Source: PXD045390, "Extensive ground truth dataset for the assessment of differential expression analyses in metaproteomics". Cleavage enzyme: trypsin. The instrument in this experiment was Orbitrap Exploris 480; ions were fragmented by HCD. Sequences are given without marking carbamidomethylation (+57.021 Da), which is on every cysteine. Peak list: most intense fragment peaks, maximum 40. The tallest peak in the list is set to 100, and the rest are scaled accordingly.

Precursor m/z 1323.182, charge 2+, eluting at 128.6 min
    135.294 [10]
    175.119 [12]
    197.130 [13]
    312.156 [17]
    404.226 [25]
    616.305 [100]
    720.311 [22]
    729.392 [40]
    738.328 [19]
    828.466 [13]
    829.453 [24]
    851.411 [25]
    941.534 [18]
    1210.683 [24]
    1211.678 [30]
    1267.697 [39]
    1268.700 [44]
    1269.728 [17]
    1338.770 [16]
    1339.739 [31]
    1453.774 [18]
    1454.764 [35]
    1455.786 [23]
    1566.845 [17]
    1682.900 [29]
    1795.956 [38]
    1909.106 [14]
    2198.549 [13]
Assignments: y1 = 175.12 | y4 = 404.23 | y6 = 616.31 | y7 = 729.39 | y8 = 828.47 | y9 = 941.53 | y12 = 1210.68 | y13 = 1267.70 | y15 = 1453.77 | y16 = 1566.85 | b7 = 738.33 | b8 = 851.41 | b3-H2O = 312.16 | b7-H2O = 720.31 | y12 iso1 = 1211.68 | y13 iso1 = 1268.70
Sequences that fit:
1. DTLYSSAILDLDAGPATIVLPDAGTR [0.90]
Mods: none | Formula: C116H189N29O41 | Bond coverage: 12 of 25 | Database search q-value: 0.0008 | Observed mass: 2644.349 Da | Order not fixed by the main ion series: D1-A7, L9-D10, D12-A13, P15-T17, P21-D22, A23-T25